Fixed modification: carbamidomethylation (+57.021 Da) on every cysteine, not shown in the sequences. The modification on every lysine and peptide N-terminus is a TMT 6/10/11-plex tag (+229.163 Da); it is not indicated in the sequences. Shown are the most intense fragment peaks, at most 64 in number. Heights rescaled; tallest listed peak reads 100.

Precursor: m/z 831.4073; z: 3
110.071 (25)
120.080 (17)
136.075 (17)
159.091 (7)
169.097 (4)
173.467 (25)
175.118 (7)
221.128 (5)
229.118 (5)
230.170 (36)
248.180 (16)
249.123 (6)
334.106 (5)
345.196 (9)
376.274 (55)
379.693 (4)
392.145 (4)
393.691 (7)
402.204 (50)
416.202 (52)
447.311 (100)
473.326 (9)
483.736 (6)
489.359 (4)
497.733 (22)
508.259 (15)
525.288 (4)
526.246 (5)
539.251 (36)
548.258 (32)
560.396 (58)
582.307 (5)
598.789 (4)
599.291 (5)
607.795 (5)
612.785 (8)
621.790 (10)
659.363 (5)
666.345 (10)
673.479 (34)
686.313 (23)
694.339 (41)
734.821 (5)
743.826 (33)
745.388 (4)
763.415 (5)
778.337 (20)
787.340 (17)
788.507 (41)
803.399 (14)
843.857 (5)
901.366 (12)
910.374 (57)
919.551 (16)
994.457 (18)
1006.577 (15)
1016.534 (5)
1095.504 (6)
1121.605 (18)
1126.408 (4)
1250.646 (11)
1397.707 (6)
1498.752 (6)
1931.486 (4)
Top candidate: DYWHYTFEDSMDLIAK
ID confidence: near certain, 99%
Molecular formula: C110[13C]8H168N22[15N]2O33S
Theoretical neutral mass: 2491.2135 Da
Explained intensity: 82%
Cleavages seen: 15 of 15
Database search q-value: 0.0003
Source protein: Citrate synthase (CTHT_0008530, G0S029)
Protein positions: 202-217
Species: Chaetomium thermophilum
Order taken from the database: none
Peak assignments:
* 376.274 = y1+
* 447.311 = y2+
* 560.396 = y3+
* 673.479 = y4+
* 788.507 = y5+
* 919.551 = y6+
* 1006.577 = y7+
* 1121.605 = y8+
* 1250.646 = y9+
* 1397.707 = y10+
* 1498.752 = y11+
* 345.196 = b1+
* 508.259 = b2+
* 694.339 = b3+
* 416.202 = b4++
* 994.457 = b5+
* 497.733 = b5++
* 1095.504 = b6+
* 548.258 = b6++
* 621.790 = b7++
* 686.313 = b8++
* 743.826 = b9++
* 787.340 = b10++
* 910.374 = b12++
* 539.251 = b6-H2O++
* 612.785 = b7-H2O++
* 734.821 = b9-H2O++
* 778.337 = b10-H2O++
* 843.857 = b11-H2O++
* 901.366 = b12-H2O++
* 666.345 = a3+
* 221.128 = int TF-CO
* 229.118 = int DL
* 249.123 = int TF
* 334.106 = int DSM
* 392.145 = int FED
* 110.071 = Imm-H
* 120.080 = Imm-F
* 136.075 = Imm-Y
* 159.091 = Imm-W
* 230.170 = tag ion

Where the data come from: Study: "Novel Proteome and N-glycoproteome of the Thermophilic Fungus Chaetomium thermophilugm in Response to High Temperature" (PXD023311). Sample organism: Thermochaetoides thermophila. Sample conditions: strain: CGMCC 3.17990; material: mycelium; medium: CCM medium; time: 3 days growth; temperature: 30, 50 and 55 °C mixed in one TMT set; fraction: 17. Peptides were produced with trypsin as the protease. Acquired on Q Exactive Plus with HCD.